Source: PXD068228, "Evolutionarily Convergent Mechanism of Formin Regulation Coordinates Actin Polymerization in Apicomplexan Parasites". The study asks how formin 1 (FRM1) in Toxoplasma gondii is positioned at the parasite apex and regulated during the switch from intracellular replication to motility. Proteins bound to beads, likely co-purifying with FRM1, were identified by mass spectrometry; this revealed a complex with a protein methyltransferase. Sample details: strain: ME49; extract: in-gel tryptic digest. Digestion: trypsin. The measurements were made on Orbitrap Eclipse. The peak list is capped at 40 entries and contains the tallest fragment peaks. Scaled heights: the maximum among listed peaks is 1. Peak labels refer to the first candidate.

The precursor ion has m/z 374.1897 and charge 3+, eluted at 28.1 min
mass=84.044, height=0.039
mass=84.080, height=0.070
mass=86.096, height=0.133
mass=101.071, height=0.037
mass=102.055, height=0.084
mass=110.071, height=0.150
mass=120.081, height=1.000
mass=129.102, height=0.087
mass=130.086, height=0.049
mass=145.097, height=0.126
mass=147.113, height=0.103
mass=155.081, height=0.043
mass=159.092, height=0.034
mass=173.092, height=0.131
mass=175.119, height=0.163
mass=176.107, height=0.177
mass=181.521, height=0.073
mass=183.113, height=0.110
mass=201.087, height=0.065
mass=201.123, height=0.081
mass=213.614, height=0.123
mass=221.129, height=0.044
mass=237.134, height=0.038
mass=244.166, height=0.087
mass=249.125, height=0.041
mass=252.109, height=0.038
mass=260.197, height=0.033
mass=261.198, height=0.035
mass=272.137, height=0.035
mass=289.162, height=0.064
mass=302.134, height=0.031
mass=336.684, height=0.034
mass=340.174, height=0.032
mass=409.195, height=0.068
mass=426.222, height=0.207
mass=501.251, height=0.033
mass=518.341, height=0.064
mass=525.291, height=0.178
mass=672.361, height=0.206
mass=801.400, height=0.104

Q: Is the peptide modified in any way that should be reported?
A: Modifications to report: none.

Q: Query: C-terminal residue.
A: R, arginine.

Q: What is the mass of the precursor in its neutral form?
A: With 1.00728 as the proton mass, (m/z − 1.00728) × 3 = 1119.547 Da.

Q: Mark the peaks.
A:
175.119: y1 +R
289.162: y2 +N
426.222: y3 +H
213.614: y3^2
525.291: y4 +V
672.361: y5 +F
336.684: y5^2
801.400: y6 +E
249.125: b2 +FT
272.137: y2-17
409.195: y3-17
221.129: a2
145.097: internal-TA-28
155.081: internal-TA-18
173.092: internal-TA
201.087: internal-AE
237.134: internal-VH
252.109: internal-HN
302.134: internal-TAE
84.044: Imm-E-18
102.055: Imm-E
110.071: Imm-H
120.081: Imm-F

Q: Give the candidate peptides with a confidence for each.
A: FTAEFVHNR
Confidence: 0.99